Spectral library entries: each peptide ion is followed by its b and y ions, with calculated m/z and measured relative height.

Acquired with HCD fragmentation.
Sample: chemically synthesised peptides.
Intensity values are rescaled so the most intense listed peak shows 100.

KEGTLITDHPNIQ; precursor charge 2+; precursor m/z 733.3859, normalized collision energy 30
147.076/6 "y1"
258.145/10 "b2"
260.160/6 "y2"
315.166/4 "b3"
374.203/1 "y3"
416.214/4 "b4"
471.256/50 "y4"
498.261/10 "b9++"
529.298/11 "b5"
546.788/3 "b10++"
603.809/100 "b11++"
608.315/11 "y5"
642.382/17 "b6"
660.351/60 "b12++"
723.342/5 "y6"
743.430/4 "b7"
824.390/22 "y7"
858.457/16 "b8"
937.474/16 "y8"
995.516/68 "b9"
1050.558/10 "y9"
1092.568/1 "b10"
1151.605/4 "y10"
1206.611/4 "b11"
1208.627/21 "y11"
1337.670/14 "y12"

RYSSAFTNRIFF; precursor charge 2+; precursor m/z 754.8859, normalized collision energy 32
166.086/23 "y1"
313.155/36 "y2"
542.270/100 "b9++"
565.273/15 "b5"
598.812/16 "b10++"
672.346/44 "b11++"
712.341/24 "b6"
797.430/16 "y6"
813.389/23 "b7"
927.432/24 "b8"
1189.600/27 "y10"
1352.663/23 "y11"

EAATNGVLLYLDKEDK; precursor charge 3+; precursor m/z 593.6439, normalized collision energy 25
147.113/3 "y1"
201.087/9 "b2"
262.140/5 "y2"
455.729/6 "y7++"
512.271/7 "y8++"
519.277/2 "y4"
568.814/25 "y9++"
618.348/8 "y10++"
634.304/6 "y5"
646.858/100 "y11++"
703.880/100 "y12++"
747.388/12 "y6"
754.404/66 "y13++"
759.396/2 "b14++"
789.922/69 "y14++"
816.909/12 "b15++"
825.441/9 "y15++"
910.452/16 "y7"
1023.536/8 "y8"
1136.620/6 "y9"

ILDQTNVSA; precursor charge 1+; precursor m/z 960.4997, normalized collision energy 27
227.175/13 "b2"
342.202/8 "b3"
470.261/17 "b4"
491.246/6 "y5"
571.309/22 "b5"
619.305/4 "y6"
685.352/33 "b6"
734.332/4 "y7"
784.420/100 "b7"
871.452/17 "b8"

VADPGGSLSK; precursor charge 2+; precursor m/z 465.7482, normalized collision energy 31
147.113/16 "y1"
171.113/34 "b2"
234.145/5 "y2"
286.140/21 "b3"
323.182/29 "y7++"
380.695/8 "y8++"
434.261/4 "y4"
491.282/4 "y5"
548.304/16 "y6"
645.357/100 "y7"
760.384/30 "y8"
831.421/20 "y9"

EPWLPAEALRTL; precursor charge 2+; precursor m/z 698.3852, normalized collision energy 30
132.102/1 "y1"
227.103/2 "b2"
233.150/1 "y2"
389.251/3 "y3"
413.182/9 "b3"
435.756/17 "y8++"
492.298/3 "y9++"
502.335/2 "y4"
526.266/7 "b4"
573.372/5 "y5"
623.319/1 "b5"
633.864/1 "y11++"
702.414/5 "y6"
773.452/5 "y7"
870.504/100 "y8"
983.588/6 "y9"
1169.668/4 "y10"